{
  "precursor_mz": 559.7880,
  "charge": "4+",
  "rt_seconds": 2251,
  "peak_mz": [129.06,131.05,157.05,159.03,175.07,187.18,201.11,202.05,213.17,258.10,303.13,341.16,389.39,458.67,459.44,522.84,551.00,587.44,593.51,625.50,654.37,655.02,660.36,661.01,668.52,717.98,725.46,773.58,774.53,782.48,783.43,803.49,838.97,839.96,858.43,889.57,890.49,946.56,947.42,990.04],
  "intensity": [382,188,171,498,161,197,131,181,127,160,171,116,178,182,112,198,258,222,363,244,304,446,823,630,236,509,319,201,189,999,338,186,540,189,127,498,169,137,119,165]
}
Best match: TGVSNTLENEFKGRASELQR (0.99)
Mods: none; Formula: C93H154N30O34; Theoretical neutral mass: 2235.1244 Da; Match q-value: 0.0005; Measured neutral mass: 2235.123 Da; Order not fixed by the main ion series: T1-G2, N9-F11, K12-L18
Annotated peaks: a2 at 131.05, y1-H2O at 157.05, b2 at 159.03, y1 at 175.07, b3 at 258.10, y2 at 303.13, y8^2+ or b9^2+ at 458.67, y9^2+ at 522.84, y15^3+ at 593.51, y11^2+ or b12^2+ at 661.01, y12^2+ at 717.98, y13-H2O^2+ at 773.58, y13^2+ at 782.48, y14^2+ at 838.97, y15^2+ at 889.57, y16^2+ at 946.56, y17^2+ at 990.04

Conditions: Cleavage enzyme: trypsin. Note that the data were acquired on Orbitrap Fusion with HCD fragmentation. Fragments were measured at unit resolution, so match them within 0.5 m/z.